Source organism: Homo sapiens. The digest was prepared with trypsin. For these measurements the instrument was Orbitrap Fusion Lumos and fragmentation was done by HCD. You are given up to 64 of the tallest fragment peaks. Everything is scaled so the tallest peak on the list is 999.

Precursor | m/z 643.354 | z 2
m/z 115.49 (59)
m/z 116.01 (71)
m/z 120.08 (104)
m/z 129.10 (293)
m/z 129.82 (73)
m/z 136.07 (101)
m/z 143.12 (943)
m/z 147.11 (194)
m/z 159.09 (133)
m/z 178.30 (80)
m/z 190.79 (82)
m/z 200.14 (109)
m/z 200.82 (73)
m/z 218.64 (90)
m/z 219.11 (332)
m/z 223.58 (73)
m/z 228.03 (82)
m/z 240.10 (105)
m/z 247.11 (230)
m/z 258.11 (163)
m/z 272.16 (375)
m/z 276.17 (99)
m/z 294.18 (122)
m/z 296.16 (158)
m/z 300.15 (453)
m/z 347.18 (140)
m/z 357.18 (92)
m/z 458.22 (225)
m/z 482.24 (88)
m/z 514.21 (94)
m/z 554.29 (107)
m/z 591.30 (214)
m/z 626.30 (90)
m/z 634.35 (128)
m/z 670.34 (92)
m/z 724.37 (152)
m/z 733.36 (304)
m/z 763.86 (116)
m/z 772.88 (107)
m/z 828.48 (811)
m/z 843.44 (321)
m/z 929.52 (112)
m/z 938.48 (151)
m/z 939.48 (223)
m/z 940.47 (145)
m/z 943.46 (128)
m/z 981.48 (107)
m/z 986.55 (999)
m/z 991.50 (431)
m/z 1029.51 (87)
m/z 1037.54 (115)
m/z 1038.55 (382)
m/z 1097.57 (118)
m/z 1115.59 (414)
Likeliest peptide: (+57.02)-IEGTPLETIQK
Est. probability: 70%
Lower-ranked matches: something else (confidence 30%)
Annotated peaks:
129.10,y1-H2O
143.12,a1
147.11,y1
272.16,a2
300.15,b2
357.18,b3
458.22,b4
634.35,prec-H2O²⁺
828.48,y7
929.52,y8
986.55,y9
1097.57,y10-H2O
1115.59,y10